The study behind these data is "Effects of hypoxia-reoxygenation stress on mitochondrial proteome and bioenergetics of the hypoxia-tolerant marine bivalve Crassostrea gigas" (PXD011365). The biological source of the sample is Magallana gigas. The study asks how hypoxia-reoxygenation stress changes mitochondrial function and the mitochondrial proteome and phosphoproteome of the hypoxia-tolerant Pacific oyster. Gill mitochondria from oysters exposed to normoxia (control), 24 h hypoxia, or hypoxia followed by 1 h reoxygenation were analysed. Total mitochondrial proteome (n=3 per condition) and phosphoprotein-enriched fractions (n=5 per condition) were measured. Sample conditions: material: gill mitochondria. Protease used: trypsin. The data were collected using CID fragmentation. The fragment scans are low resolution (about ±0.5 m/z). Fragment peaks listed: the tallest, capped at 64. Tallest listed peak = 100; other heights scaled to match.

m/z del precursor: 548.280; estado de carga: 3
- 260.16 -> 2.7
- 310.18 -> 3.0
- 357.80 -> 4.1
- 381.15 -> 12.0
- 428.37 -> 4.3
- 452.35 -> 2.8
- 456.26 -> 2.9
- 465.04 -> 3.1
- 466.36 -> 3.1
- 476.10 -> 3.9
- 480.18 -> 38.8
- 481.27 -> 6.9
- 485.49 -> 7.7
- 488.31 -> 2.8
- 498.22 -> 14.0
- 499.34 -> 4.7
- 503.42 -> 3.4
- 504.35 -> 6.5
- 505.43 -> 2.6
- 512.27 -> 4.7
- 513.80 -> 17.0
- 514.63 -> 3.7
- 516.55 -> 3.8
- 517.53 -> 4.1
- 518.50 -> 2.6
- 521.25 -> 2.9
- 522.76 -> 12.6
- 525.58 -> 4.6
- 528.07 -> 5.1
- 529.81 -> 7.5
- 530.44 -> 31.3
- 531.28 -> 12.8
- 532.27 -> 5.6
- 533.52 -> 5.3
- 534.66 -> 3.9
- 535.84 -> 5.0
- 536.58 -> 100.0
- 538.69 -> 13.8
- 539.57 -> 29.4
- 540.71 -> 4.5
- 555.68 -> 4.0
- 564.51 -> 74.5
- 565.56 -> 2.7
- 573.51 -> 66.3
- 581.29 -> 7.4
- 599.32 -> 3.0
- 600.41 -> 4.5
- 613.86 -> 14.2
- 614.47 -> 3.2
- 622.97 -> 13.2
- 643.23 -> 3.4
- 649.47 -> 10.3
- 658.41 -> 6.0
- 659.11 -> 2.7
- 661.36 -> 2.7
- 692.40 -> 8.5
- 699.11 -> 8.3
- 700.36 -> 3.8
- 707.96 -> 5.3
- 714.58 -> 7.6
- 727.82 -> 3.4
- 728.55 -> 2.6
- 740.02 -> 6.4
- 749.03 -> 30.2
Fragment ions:
498.22 b5
499.34 b5 isotope
564.51 y12-H2O²⁺
573.51 y12²⁺
600.41 y6
622.97 y13²⁺
649.47 y14-H2O²⁺
692.40 b15²⁺
699.11 y15-H2O²⁺
714.58 y7
749.03 b16²⁺
Likeliest peptide: EVVAVTGDGTNDGPALK
Confidence: confident, 99%
Molecular formula: C69H115N19O27
Share of listed intensity explained: 34%
Bonds covered: 6 of 16
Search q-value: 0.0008
Order taken from the database: E1-A4, T6-T10, D12-A15